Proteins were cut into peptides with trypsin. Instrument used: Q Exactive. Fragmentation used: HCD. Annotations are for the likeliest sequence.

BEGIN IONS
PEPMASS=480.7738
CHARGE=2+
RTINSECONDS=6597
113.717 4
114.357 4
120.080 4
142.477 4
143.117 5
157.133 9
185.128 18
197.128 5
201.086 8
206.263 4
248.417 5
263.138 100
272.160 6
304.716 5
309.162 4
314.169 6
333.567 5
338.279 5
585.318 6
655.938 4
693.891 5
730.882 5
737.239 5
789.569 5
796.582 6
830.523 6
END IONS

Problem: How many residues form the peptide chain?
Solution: Number of residues: 9.

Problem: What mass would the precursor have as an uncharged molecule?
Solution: From (m/z − 1.00728) × 2 we get 959.533 Da.

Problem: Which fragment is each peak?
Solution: 120.080 immonium F | 157.133 a2 | 185.128 b2 | 201.086 int AE | 263.138 y2 | 272.160 int LTG | 314.169 b3 | 585.318 b6

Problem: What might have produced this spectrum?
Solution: {"IAELTGLPF": "98%"}

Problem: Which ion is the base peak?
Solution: m/z: 263.138 | Ion: y2 | Description: the last 2 residues (PF), charge 1+

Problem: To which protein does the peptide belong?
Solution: fumarate hydratase (Bma-fum-1, A0A4E9FCM9), residues 291 to 299.

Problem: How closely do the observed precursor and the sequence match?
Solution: Taking 480.7737 as the calculated m/z, the error equals +0.3 ppm.

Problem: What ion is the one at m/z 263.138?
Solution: m/z 263.138: y2, the last 2 residues (PF), charge 1+.